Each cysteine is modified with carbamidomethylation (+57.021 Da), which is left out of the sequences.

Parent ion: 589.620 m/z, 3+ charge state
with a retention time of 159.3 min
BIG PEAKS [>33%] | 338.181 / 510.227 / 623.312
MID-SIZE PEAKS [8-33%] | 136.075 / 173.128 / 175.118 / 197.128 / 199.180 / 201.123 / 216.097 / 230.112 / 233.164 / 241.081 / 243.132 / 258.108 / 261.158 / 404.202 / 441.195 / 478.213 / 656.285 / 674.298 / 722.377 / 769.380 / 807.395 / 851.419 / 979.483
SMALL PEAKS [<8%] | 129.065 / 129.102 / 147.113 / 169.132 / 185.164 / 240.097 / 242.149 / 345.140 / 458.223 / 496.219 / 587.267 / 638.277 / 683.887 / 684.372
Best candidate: QSELESIQEVLGDYR isolated at M+1 - low; else QSELESIQ(+0.98)EVLGDYR - very low
A deamidated peptide is hard to tell from a heavier isotope of the unmodified one.
Source protein: Microtubule-actin cross-linking factor 1, isoforms 1/2/3/4/5 (MACF1, Q9UPN3); Residues: 1267-1281
Assigned peaks (best match):
  338.181 y2+
  510.227 y4+
  623.312 y5+
  851.419 y7+
  722.377 y6+
  230.112 int(QE-CO)
  656.285 b6-H2O+
  175.118 y1+
  674.298 b6+
  136.075 immonium Y
  258.108 int(QE)
  216.097 b2+
  201.123 int(SI)
  979.483 y8+
  441.195 b4-NH3+
  243.132 int(EL)
  173.128 int(SI-CO)
  242.149 int(IQ)
  587.267 b5+
  458.223 b4+
  345.140 b3+
  240.097 int(QE-H2O)

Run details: Source organism: Homo sapiens. Conditions of this sample: material: cultured cells; medium: RPMI 1640 with 10% fetal calf serum. The proteins underwent trypsin digestion. Fragmentation technique: HCD.